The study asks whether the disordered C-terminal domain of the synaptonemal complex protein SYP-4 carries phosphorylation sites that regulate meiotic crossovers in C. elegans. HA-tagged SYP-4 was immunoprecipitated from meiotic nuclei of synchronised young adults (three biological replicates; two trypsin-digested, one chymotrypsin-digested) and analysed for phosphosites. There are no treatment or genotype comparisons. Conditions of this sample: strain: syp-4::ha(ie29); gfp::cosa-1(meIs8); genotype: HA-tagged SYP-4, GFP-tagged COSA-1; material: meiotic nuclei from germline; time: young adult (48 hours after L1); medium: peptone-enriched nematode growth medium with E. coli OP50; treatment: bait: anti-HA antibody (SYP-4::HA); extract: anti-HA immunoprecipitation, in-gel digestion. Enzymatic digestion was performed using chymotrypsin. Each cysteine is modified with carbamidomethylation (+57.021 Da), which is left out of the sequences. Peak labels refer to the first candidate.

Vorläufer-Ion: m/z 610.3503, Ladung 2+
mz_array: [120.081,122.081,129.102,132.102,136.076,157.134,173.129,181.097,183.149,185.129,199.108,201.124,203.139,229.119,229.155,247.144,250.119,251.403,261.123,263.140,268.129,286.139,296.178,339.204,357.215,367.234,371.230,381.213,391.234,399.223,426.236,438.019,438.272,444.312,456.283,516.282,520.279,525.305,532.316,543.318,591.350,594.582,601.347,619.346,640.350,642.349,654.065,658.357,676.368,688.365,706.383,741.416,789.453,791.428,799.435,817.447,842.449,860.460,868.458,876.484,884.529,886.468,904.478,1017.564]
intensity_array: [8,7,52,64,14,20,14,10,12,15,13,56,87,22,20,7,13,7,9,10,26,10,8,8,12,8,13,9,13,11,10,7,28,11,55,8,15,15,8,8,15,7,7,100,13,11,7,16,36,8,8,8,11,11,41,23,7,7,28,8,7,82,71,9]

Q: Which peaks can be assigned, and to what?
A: 132.102 = y1 +L, 203.139 = y2 +A, 229.119 = b2 +DI, 357.215 = b3 +K, 456.283 = b4 +V, 619.346 = b5 +Y, 817.447 = b7 +PT, 904.478 = b8 +S, 1017.564 = b9 +I, 185.129 = y2-18, 339.204 = b3-18, 438.272 = b4-18, 799.435 = b7-18, 886.468 = b8-18, 201.124 = a2, 591.350 = a5, 789.453 = a7, 876.484 = a8, 181.097 = int PT-18, 199.108 = int PT, 261.123 = int YP, 263.140 = int VY, 268.129 = int PTS-18, 286.139 = int PTS, 391.234 = int KVY, 399.223 = int PTSI, 136.076 = immonium Y

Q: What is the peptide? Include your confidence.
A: DIKVYPTSIAL (secure)

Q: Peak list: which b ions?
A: b2, b3, b4, b5, b7, b8 and b9.

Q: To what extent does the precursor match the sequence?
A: The theoretical value, m/z 610.3503, yields a relative error of 0.0 ppm.